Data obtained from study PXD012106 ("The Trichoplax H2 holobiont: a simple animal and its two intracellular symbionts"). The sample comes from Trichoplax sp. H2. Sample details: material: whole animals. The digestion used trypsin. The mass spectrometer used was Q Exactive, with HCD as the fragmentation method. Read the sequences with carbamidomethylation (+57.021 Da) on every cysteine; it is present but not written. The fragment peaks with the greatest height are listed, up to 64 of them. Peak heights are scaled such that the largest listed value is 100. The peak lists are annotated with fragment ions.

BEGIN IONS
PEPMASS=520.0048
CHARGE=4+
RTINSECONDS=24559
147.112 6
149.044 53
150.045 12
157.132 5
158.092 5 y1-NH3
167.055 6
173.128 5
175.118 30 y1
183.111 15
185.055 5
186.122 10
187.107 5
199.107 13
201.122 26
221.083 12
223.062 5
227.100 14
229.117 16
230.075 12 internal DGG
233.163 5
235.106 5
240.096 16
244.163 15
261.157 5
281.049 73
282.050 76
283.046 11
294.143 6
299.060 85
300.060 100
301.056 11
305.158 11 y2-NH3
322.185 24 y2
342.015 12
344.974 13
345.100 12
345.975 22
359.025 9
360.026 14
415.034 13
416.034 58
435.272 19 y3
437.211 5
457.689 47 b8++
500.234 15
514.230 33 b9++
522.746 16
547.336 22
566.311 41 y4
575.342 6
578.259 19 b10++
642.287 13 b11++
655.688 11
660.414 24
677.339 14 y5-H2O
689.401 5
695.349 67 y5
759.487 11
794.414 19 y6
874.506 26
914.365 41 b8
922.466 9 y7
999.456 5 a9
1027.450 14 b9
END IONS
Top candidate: ERHDFDGGIQQVEMLFR (99%)
Chemical formula: C90H137N27O28S | Matched intensity: 32% | Cleavages seen: 9 of 16 | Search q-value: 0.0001 | From protein: WD repeat domain phosphoinositide-interacting protein 3 (TRIADDRAFT_20943, B3RN25) | Residues: 45-61 | Order not shown by the fragments: E1-G8